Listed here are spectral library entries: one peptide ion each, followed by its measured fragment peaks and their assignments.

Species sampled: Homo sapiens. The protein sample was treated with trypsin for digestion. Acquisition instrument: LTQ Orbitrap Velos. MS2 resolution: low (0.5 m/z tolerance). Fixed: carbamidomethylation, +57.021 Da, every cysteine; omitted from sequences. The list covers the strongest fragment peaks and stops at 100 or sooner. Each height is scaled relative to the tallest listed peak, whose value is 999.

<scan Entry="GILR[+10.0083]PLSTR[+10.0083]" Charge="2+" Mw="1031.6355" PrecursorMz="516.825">
<mzs>155.05 158.11 167.09 171.14 175.13 178.11 181.05 183.12 185.06 186.13 187.10 199.10 200.11 201.10 206.08 211.09 212.10 213.17 214.14 215.09 221.12 223.08 226.12 227.11 228.16 229.10 230.13 232.13 234.15 235.15 238.18 239.18 242.06 243.09 244.15 245.11 246.16 247.07 248.15 249.06 251.08 252.06 262.15 266.15 279.04 284.11 298.18 318.12 362.15 380.20 397.24 401.28 403.21 429.20 450.30 494.54 498.32 499.28 500.28 504.19 507.08 507.89 583.31 584.34 590.31 601.56 607.49 635.19 659.44 660.44 667.10 667.95 692.36 731.37 747.36 748.33 754.32 755.31 757.36 758.37 783.38 819.44 820.41 844.46 848.45 849.43 866.47 877.30 878.28 879.32 901.42</mzs>
<intensities>19 11 23 24 16 12 25 12 67 21 10 23 14 15 12 11 14 13 16 11 14 27 17 15 13 30 14 12 11 16 11 13 25 16 18 11 21 21 22 27 122 32 61 40 36 58 46 49 58 64 85 64 63 66 137 228 526 662 251 134 533 999 374 116 68 109 63 96 63 120 127 107 98 82 77 77 135 82 46 67 50 33 34 99 94 46 45 79 42 45 38</intensities>
<assignment>"" "" "y1-H2O+" "b2+" "" "" "" "" "y1+" "" "" "" "" "" "" "" "" "" "" "" "" "" "" "" "" "" "" "" "" "" "" "" "" "" "" "" "" "" "" "" "" "" "" "b3-H2O+" "" "b3+" "" "" "" "" "" "" "" "" "b4+" "" "" "" "" "" "" "parent-H2O++" "y5+" "y5+ iso1" "" "" "" "" "" "b6+" "" "" "" "y6-H2O+" "b7+" "" "" "" "" "" "" "" "" "y7-H2O+" "b8+" "b8+ iso1" "" "" "" "" ""</assignment>
</scan>
Match confidence: secure

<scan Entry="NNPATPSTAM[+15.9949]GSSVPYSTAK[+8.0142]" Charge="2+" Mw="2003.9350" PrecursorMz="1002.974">
<mzs>380.14 397.25 414.22 436.16 463.17 464.23 480.19 481.19 482.27 498.21 499.28 577.39 656.41 673.35 674.35 675.36 680.34 681.30 718.35 752.44 754.44 766.32 773.45 783.34 804.99 836.45 848.07 856.64 857.41 860.47 880.01 881.23 889.02 962.08 970.80 971.56 972.44 981.08 984.57 985.51 986.47 1085.56 1103.63 1107.44 1108.53 1128.43 1145.44 1151.54 1152.61 1194.46 1214.55 1222.58 1223.55 1232.49 1251.51 1295.46 1296.53 1313.57 1314.55 1315.56 1323.61 1331.53 1332.55 1410.63 1425.62 1426.63 1443.72 1444.72 1489.70 1490.77 1505.76 1506.75 1507.69 1508.68 1509.52 1591.67 1592.77 1608.72 1609.73 1679.85 1680.75 1776.78</mzs>
<intensities>21 28 18 13 23 19 39 89 16 100 20 15 15 37 467 65 15 27 20 12 127 12 39 15 66 20 22 44 40 44 260 24 999 53 69 69 54 50 213 261 50 13 16 65 19 11 18 70 21 16 12 59 17 14 20 27 33 125 106 28 34 168 95 28 17 10 36 20 34 12 11 68 906 444 13 17 12 109 68 22 10 13</intensities>
<assignment>"b4-NH3+" "" "y4+" "" "" "" "b5-H2O+" "b5-NH3+" "b5-NH3+ iso1" "b5+" "b5+ iso1" "" "" "" "y6+" "y6+ iso1" "" "" "" "" "y15++" "b8-NH3+" "y7+" "" "y16++" "b9-H2O+" "" "" "" "y8+" "y18-H2O++" "" "y18++" "" "" "" "" "" "" "" "" "" "" "" "" "" "b12+" "y11+" "y11+ iso1" "" "" "y12+" "y12+ iso1" "b13+" "" "" "" "b14-H2O+" "" "" "y13+" "b14+" "b14+ iso1" "" "" "" "" "" "y15-H2O+" "" "" "" "y15+" "y15+ iso1" "" "" "" "y16+" "y16+ iso1" "y17+" "y17+ iso1" ""</assignment>
</scan>
Match confidence: secure

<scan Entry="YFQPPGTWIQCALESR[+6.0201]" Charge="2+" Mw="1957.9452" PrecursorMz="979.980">
<mzs>299.11 351.31 395.17 396.14 397.13 398.18 413.15 439.21 467.17 480.20 494.24 495.15 510.15 512.17 513.21 537.25 557.26 571.28 581.34 588.23 606.28 622.23 632.31 645.23 657.31 663.28 684.30 696.27 719.33 723.93 724.83 735.30 736.33 751.63 759.54 760.80 807.34 815.56 816.34 824.67 831.35 834.34 851.35 869.31 929.67 930.41 935.43 944.37 957.02 961.42 962.37 963.33 1018.11 1050.57 1054.50 1055.45 1067.61 1068.43 1090.45 1123.46 1124.38 1131.65 1132.63 1168.41 1171.47 1187.67 1217.69 1218.52 1222.45 1223.44 1234.11 1269.50 1283.48 1284.51 1290.33 1326.54 1346.58 1349.53 1350.48 1351.52 1423.49 1424.52 1430.58 1431.51 1446.45 1447.49 1448.53 1519.52 1520.52 1521.50 1560.57 1561.57 1562.55 1647.52 1648.49 1691.57 1762.61</mzs>
<intensities>10 13 11 14 19 13 16 16 19 17 36 23 20 73 20 23 21 28 46 32 32 17 23 31 23 30 27 28 36 250 45 82 73 59 54 999 37 91 57 47 32 39 37 41 74 103 55 52 56 334 329 139 13 15 17 24 16 14 16 44 33 17 23 42 24 23 51 61 26 37 21 15 10 12 12 19 10 82 50 18 38 13 14 16 433 268 79 16 165 60 23 20 15 18 14 13 13</intensities>
<assignment>"" "" "" "" "" "" "" "" "" "" "" "" "y4+" "" "" "" "" "" "y5+" "" "" "" "" "" "" "" "" "" "" "" "" "" "" "" "" "y13++" "" "" "" "" "" "" "y7-H2O+" "y7+" "" "" "" "" "" "" "" "" "" "" "" "" "" "" "" "" "" "" "" "" "" "" "" "b10+" "" "" "" "" "" "" "" "" "" "" "" "" "" "" "" "" "" "" "" "" "y13+" "y13+ iso1" "" "" "" "" "" "" ""</assignment>
</scan>
Match confidence: secure

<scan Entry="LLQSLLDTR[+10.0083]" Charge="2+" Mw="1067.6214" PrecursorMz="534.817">
<mzs>185.12 199.12 200.11 201.14 211.16 213.17 227.12 233.13 242.13 246.18 248.16 267.17 279.16 285.16 286.14 295.22 296.18 314.26 355.18 401.21 409.30 412.72 421.64 427.29 436.87 442.25 477.58 478.31 485.48 514.29 516.42 521.98 522.86 525.44 555.32 578.39 589.45 623.53 627.38 635.69 650.41 653.60 654.45 668.42 700.59 713.38 714.38 727.55 742.39 744.40 783.43 821.48 824.49 825.45 840.40 841.44 842.42 854.41 872.45 882.43 918.38 921.42 924.50 926.49 954.62 955.50</mzs>
<intensities>28 94 12 12 15 18 116 11 13 11 14 20 28 25 129 19 47 23 108 146 57 208 348 65 104 73 156 134 149 441 192 263 162 999 173 40 50 85 96 83 95 112 74 140 75 59 351 50 45 51 124 53 47 46 38 68 421 36 48 30 19 16 16 19 11 14</intensities>
<assignment>"y1+" "a2+" "" "" "" "" "b2+" "" "" "" "" "" "" "" "y2+" "" "" "y5++" "b3+" "y3+" "" "y7-H2O++" "y7++" "" "" "b4+" "" "y8++" "" "y4+" "" "" "" "parent-H2O++" "b5+" "" "" "" "y5+" "" "b6-H2O+" "" "" "b6+" "" "" "y6+" "" "" "" "b7+" "" "y7-H2O+" "" "" "" "y7+" "" "" "" "" "" "" "" "" ""</assignment>
</scan>
Match confidence: secure